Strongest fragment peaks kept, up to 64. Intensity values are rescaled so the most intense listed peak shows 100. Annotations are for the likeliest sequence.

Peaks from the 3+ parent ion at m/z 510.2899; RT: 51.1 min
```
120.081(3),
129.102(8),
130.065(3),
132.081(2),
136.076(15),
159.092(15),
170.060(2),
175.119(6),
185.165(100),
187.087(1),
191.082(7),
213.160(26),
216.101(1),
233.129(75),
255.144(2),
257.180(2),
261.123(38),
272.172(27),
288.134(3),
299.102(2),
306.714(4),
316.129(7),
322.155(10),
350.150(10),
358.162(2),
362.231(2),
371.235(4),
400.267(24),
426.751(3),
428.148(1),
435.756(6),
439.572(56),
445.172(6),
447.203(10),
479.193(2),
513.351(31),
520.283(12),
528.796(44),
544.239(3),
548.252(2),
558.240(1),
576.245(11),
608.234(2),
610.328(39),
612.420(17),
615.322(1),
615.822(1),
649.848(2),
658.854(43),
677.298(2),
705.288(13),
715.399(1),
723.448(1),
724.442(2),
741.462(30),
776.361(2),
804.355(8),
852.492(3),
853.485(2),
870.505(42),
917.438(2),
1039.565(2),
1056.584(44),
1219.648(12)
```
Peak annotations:
- 175.12: y1
- 272.17: y2
- 400.27: y3
- 513.35: y4
- 257.18: y4 2+
- 612.42: y5
- 306.71: y5 2+
- 741.46: y6
- 371.24: y6 2+
- 870.51: y7
- 435.76: y7 2+
- 1056.58: y8
- 528.80: y8 2+
- 1219.65: y9
- 610.33: y9 2+
- 658.85: y10 2+
- 439.57: y10 3+
- 715.40: y11 2+
- 213.16: b2
- 917.44: b7
- 255.14: y2-NH3
- 723.45: y6-H2O
- 724.44: y6-NH3
- 362.23: y6-H2O 2+
- 852.49: y7-H2O
- 853.49: y7-NH3
- 426.75: y7-H2O 2+
- 1039.57: y8-NH3
- 520.28: y8-NH3 2+
- 649.85: y10-H2O 2+
- 185.17: a2
- 233.13: int PY-CO
- 261.12: int PY
- 288.13: int WE-CO
- 316.13: int WE
- 322.16: int YW-CO
- 350.15: int YW
- 358.16: int EEV
- 445.17: int WEE
- 447.20: int PYW
- 479.19: int YWE
- 544.24: int WEEV
- 576.25: int PYWE
- 608.23: int YWEE
- 705.29: int PYWEE
- 804.36: int PYWEEV
- 136.08: Imm-Y
- 159.09: Imm-W
Putative IDs:
- VIPYWEEVIKPR - very high
PTMs: none; Elemental formula: C74H113N17O18; Monoisotopic mass: 1527.8449 Da; Share of listed intensity explained: 95%; Backbone bonds with an ion: 11 of 11; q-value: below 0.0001; From protein: 2,3-bisphosphoglycerate-dependent phosphoglycerate mutase (gpmA, Q7N6S0); Protein positions: 161-172

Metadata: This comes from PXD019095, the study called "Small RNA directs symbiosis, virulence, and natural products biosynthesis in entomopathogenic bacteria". Biological source: Photorhabdus laumondii. The proteins underwent trypsin digestion. Spectrometer: Q Exactive.